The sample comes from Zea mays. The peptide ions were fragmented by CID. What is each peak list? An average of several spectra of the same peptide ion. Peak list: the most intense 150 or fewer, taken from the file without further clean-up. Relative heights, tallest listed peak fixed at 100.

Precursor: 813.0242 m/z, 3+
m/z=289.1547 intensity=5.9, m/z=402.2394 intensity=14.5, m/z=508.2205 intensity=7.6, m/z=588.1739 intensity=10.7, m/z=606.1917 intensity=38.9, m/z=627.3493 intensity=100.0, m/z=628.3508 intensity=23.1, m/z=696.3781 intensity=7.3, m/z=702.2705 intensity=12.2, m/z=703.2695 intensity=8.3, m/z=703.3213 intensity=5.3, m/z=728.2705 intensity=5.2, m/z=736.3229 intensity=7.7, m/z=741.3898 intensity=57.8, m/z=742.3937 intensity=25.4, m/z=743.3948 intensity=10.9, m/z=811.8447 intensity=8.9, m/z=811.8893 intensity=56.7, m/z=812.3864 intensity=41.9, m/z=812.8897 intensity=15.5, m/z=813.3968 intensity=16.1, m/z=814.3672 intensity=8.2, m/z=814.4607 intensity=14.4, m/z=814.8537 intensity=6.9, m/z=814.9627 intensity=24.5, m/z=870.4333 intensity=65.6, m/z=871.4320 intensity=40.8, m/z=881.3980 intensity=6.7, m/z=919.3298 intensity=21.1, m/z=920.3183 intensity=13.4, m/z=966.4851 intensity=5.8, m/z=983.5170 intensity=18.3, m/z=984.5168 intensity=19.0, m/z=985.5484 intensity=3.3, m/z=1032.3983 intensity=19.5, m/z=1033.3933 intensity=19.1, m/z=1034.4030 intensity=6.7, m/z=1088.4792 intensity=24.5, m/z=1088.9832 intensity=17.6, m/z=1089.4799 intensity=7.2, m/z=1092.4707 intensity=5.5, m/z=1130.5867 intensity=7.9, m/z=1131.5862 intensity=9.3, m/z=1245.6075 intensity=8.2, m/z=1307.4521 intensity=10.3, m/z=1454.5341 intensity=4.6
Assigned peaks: 289.15 y2, 402.24 y3, 606.19 b5, 627.35 y5, 628.35 y5 isotope, 702.27 internal-PTDIC[Carbamidomethyl]D, 703.27 internal-PTDIC[Carbamidomethyl]D isotope, 703.32 y11²⁺, 741.39 y6, 742.39 y6 isotope, 743.39 y6 2nd isotope, 870.43 y7, 871.43 y7 isotope, 966.49 y8-NH3, 983.52 y8, 984.52 y8 isotope, 1032.40 b9, 1033.39 b9 isotope, 1034.40 b9 2nd isotope, 1088.48 y18²⁺, 1088.98 y18²⁺ isotope, 1089.48 y18²⁺ 2nd isotope, 1130.59 y9, 1131.59 y9 isotope, 1245.61 y10, 1307.45 b11, 1454.53 b12
Candidate: TC[Carbamidomethyl]PSC[Carbamidomethyl]PTDIC[Carbamidomethyl]DFLENPQINR - 99%
Molecular formula: C100H157N29O36S3
Matched intensity: 68%
Bond coverage: 11 of 19